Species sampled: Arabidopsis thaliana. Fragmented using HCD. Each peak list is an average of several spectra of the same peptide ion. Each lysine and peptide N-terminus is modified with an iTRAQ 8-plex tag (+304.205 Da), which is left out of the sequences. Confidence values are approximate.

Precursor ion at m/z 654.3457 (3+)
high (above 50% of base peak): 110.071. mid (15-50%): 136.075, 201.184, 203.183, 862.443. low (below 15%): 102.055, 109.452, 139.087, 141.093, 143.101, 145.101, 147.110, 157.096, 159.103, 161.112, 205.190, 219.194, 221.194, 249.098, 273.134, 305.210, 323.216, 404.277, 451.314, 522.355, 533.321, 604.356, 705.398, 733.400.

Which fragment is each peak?
m/z 110.071: imm(H)
m/z 136.075: imm(Y)
m/z 862.443: b5
m/z 533.321: b2
m/z 404.277: b1
m/z 733.400: b4
m/z 604.356: b3
m/z 451.314: y1
m/z 102.055: imm(E)
m/z 305.210: whole tag
m/z 705.398: a4
m/z 522.355: y2

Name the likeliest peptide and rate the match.
VEAEEHYYNAK - high

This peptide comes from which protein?
UDP-sulfoquinovose synthase, chloroplastic (SQD1, O48917), residues 411 to 421.

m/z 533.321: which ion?
m/z 533.321 represents b2, namely the first 2 residues (VE), charge 1+.

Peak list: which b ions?
b1, b2, b3, b4 and b5.